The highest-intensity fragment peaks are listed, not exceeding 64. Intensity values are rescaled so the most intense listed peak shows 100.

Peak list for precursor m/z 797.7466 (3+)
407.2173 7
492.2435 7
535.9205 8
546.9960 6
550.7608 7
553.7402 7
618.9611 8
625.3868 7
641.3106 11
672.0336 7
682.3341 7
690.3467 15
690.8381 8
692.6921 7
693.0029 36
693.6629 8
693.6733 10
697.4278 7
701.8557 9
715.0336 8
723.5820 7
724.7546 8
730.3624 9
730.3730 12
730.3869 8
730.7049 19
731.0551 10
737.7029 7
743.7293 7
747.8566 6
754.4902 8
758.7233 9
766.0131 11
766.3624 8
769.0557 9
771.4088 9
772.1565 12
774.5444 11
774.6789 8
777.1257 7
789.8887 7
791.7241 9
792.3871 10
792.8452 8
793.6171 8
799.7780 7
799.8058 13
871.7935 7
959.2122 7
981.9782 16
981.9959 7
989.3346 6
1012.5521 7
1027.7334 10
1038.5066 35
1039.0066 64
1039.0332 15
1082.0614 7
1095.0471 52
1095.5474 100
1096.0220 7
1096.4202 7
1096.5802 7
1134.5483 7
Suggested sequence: KIEFEGQSVDFVDPNKQNLIA
Confidence: 0.60
Peak identities: 690.3467 b_12++, 747.8566 b_13++, 771.4088 y_14-H2O++, 1012.5521 y_9, 1038.5066 b_18++, 1039.0066 b_18++ 13C, 1095.0471 b_19++, 1095.5474 b_19++ 13C

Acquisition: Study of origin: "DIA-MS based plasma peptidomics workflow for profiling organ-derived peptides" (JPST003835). Species of origin: Mus musculus. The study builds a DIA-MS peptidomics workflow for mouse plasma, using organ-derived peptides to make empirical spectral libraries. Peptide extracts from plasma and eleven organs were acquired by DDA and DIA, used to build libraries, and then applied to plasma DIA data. No protease digestion was performed before the peptides were measured. The mass spectrometer was timsTOF HT.